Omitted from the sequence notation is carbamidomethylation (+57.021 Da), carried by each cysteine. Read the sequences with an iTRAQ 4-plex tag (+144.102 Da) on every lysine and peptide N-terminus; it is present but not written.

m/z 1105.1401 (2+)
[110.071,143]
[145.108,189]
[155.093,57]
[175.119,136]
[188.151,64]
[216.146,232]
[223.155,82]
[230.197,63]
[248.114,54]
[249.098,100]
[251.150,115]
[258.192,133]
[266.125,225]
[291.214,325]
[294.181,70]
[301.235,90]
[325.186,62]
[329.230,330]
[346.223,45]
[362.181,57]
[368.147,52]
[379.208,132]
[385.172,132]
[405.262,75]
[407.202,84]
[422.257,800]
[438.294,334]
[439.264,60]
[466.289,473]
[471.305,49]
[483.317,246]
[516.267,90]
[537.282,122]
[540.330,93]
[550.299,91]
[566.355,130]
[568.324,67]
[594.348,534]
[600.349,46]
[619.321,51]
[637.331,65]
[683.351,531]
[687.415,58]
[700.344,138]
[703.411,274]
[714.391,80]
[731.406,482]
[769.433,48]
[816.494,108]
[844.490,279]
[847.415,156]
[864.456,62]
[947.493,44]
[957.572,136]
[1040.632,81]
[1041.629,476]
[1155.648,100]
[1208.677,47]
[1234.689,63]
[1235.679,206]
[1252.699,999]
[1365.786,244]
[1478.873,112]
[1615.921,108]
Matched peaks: y1 +R at 175.119, y6 at 703.411, y10 at 1155.648, y11 +P at 1252.699, y12 +L at 1365.786, y13 +L at 1478.873, y14 +H at 1615.921, b1 +A at 216.146, b2 +I at 329.230, b3 +H at 466.289, b4 +Q at 594.348, b5 +H at 731.406, b6 +L at 844.490, b7 +L at 957.572, y11-H2O at 1234.689, y11-NH3 at 1235.679, a1 at 188.151, a2 at 301.235, a3 at 438.294, a4 at 566.355, a6 at 816.494, internal IH-CO at 223.155, internal IH at 251.150, internal HQ at 266.125, internal PPV at 294.181, internal PVQ at 325.186, internal IHQ at 379.208, internal IHQH at 516.267, internal PPVQQ at 550.299, internal PPVQQS at 637.331, H immonium at 110.071, intact tag at 145.108
Peptide call: AIHQHLLPPVQQSLNTLR, probability 0.99
Modifications: only the fixed ones
Molecular formula: C96[13C]3H165N30[15N]O26
Theoretical neutral mass: 2208.2613 Da
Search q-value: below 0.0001
Source protein: Prominin-1 (Prom1, O54990)
Organism: Mus musculus
Observed mass: 2208.266 Da
Stretches of unproven order: P9-Q12, S13-L17

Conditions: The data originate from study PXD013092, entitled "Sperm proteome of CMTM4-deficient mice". The biological material was derived from Mus musculus. The sample: material: sperm; itraq mix: Cmtm4 knockout and wild type. Proteolysis: trypsin. MS used: Q Exactive.